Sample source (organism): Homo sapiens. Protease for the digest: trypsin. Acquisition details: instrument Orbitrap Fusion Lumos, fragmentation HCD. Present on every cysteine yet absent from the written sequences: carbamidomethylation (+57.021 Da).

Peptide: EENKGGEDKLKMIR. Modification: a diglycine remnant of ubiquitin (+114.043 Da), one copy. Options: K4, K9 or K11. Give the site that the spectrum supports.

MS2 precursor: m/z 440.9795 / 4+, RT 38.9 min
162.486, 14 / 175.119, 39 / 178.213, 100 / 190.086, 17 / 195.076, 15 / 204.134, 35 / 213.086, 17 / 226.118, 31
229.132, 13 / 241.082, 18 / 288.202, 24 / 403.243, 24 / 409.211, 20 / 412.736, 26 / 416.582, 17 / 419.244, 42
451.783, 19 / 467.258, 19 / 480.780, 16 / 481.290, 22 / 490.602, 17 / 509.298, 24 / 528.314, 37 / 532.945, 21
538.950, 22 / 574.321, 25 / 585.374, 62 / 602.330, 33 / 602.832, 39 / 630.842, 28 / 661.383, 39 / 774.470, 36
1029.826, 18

The evidence from y4 at 661.383 and y5 at 774.470 fits K11 and not K9. The ion evidence from y9^2 at 602.330, y4 at 661.383 and y5 at 774.470 matches a modified K11 and not a modification on K4. Result: site K11, EENKGGEDKLK(gg)MIR.

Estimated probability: 99%
Peak annotations: {"y1": 175.119, "b2-H2O": 241.082, "y2": 288.202, "y3": 419.244, "y6^2": 451.783, "y7^2": 509.298, "y9^2": 602.330, "y9^2 13C": 602.832, "y10^2": 630.842, "y4": 661.383, "y5": 774.470}